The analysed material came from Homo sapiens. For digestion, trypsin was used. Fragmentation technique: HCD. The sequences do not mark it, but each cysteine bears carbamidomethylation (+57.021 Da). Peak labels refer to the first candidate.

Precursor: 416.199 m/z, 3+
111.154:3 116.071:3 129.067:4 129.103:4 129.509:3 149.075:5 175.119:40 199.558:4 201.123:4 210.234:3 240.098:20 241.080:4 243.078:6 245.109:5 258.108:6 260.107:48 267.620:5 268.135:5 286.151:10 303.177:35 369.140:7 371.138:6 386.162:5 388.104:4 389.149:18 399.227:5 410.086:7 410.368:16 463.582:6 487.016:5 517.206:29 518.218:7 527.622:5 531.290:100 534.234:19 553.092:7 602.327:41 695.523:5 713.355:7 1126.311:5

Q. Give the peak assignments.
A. 175.119 -> y1 +R, 303.177 -> y2 +Q, 531.290 -> y4 +DL, 602.327 -> y5 +A, 260.107 -> b2 +MQ, 389.149 -> b3 +E, 517.206 -> b4 +Q, 286.151 -> y2-NH3, 713.355 -> y6-NH3, 243.078 -> b2-NH3, 371.138 -> b3-H2O, 240.098 -> int(QE-H2O), 258.108 -> int(QE)

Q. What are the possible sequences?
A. MQEQQADLQR
Reliability: 0.99

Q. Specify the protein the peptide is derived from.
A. Dynactin subunit 1 (DCTN1, Q14203), residues 265 to 274.